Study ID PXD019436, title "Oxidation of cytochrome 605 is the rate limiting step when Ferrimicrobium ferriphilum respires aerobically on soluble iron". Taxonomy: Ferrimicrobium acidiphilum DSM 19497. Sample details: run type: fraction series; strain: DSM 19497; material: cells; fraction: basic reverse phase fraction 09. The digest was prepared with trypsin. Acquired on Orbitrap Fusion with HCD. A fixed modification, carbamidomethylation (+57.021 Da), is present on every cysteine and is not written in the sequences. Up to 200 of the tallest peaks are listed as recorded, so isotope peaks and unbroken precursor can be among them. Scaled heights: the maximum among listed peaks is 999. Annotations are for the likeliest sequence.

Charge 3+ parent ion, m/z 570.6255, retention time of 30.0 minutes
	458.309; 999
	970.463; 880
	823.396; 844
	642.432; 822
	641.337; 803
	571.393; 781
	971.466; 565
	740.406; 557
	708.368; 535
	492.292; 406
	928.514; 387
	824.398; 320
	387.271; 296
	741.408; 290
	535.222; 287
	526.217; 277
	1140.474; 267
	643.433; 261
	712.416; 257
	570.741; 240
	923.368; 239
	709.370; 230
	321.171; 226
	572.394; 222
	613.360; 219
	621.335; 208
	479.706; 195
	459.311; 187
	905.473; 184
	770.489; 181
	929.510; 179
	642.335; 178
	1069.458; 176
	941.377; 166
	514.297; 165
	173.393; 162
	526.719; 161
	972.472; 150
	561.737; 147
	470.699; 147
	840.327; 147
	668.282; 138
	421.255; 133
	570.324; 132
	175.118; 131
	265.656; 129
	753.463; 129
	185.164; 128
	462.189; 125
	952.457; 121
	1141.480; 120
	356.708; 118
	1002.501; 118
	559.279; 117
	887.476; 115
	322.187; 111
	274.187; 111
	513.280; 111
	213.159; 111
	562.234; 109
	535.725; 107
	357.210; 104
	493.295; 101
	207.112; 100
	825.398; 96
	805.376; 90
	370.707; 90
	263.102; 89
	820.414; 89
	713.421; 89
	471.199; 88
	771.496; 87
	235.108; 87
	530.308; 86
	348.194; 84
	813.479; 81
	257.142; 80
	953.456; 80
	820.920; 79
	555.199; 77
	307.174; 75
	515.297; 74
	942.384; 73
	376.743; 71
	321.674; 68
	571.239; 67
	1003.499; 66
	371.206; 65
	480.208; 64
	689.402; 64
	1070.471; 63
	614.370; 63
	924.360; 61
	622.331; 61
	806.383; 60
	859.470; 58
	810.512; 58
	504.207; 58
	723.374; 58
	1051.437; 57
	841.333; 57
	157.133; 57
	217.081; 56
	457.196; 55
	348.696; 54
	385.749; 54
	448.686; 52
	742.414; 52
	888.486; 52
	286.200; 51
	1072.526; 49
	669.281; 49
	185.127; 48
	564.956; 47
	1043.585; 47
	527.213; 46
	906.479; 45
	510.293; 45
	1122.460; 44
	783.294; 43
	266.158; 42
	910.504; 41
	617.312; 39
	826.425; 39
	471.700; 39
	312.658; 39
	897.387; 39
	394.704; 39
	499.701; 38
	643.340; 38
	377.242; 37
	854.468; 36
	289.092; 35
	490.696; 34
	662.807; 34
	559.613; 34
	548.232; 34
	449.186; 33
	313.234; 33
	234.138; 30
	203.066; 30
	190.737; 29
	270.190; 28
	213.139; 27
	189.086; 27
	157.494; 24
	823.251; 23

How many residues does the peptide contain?
It has 14 residues.

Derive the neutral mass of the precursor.
A neutral mass of 1708.855 Da follows from (m/z − 1.00728) × 3.

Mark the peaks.
175.118: y1; 322.187: y2; 421.255: y3; 492.292: y4; 621.335: y5; 708.368: y6; 823.396: y7; 970.463: y8; 270.190: b2; 513.280: b4; 257.142: b4^2; 641.337: b5; 321.171: b5^2; 740.406: b6; 370.707: b6^2; 887.476: b7; 1002.501: b8; 805.376: y7-H2O; 952.457: y8-H2O; 312.658: b5-NH3^2; 723.374: b6-NH3; 564.956: p-NH3^3; 321.674: b5^2+i; 371.206: b6^2+i; 493.295: y4+i; 642.335: b5+i; 643.340: b5+2i; 709.370: y6+i; 741.408: b6+i; 742.414: b6+2i; 806.383: y7-H2O+i; 824.398: y7+i; 825.398: y7+2i; 888.486: b7+i; 953.456: y8-H2O+i; 971.466: y8+i; 972.472: y8+2i; 1003.499: b8+i

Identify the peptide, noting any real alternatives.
{"LRDQQVFDSEAVFR": "99%"}

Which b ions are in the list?
b2, b4, b5, b6, b7 and b8.

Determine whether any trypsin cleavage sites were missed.
Missed after R2; count 1.